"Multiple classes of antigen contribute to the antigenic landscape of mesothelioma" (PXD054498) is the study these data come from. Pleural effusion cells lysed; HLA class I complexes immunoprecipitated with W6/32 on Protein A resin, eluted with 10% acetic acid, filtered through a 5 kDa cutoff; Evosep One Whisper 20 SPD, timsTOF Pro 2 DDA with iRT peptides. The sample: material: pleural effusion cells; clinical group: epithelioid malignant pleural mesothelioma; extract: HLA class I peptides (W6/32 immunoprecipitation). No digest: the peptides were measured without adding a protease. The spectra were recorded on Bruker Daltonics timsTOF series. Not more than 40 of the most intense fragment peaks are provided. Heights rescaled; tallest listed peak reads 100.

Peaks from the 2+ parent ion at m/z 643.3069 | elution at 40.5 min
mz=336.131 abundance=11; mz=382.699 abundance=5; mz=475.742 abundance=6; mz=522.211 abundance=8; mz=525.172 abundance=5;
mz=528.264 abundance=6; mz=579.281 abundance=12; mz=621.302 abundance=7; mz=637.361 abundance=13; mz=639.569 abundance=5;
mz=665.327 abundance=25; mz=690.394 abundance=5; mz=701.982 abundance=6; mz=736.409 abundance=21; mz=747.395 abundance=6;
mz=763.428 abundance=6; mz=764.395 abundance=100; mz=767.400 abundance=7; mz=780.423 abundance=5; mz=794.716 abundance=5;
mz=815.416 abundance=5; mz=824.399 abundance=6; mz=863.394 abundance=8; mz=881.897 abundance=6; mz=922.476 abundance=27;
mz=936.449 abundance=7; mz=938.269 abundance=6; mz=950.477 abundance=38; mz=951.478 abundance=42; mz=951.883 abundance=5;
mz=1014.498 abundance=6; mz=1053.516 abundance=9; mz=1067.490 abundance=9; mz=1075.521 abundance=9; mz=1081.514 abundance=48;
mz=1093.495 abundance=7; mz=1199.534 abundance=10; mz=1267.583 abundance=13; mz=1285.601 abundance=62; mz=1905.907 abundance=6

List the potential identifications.
ELREHVWMW - 0.99

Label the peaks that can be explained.
y2 336.131
b6 2+ 382.699
b7 2+ 475.742
y3 522.211
b4 528.264
b5 665.327
a6 736.409
b6 764.395
a7 922.476
b7 950.477
b7 13C 951.478
a8 1053.516
b8 1081.514
prec 1285.601

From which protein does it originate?
Apolipoprotein L6 (APOL6, Q9BWW8), residues 319 to 327.

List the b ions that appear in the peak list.
b4, b5, b6, b7 and b8.

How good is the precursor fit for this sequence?
Error in ppm: -6.3 (calculated m/z 643.3110).